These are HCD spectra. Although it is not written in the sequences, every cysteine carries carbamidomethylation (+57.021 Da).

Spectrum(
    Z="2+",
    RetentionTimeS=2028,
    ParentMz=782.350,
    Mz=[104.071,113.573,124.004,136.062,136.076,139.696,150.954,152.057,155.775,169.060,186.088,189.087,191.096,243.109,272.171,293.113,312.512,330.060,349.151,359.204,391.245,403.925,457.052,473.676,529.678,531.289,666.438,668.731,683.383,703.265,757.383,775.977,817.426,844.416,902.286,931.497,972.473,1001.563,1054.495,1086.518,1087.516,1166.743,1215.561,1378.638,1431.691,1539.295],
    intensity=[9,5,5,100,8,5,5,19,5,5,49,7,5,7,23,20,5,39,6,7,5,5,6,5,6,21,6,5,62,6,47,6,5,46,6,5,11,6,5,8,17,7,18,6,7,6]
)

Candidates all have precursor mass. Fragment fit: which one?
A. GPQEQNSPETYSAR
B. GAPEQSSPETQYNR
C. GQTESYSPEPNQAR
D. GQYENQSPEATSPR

Best fit: D

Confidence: probable, 90%
Ions assigned:
Y immonium	136.08
b2-NH3	169.06
b2	186.09
y2	272.17
b3	349.15
y3	359.20
y5	531.29
b6-NH3	703.27
y7	757.38
y8	844.42
y9	972.47
y10	1086.52
y11	1215.56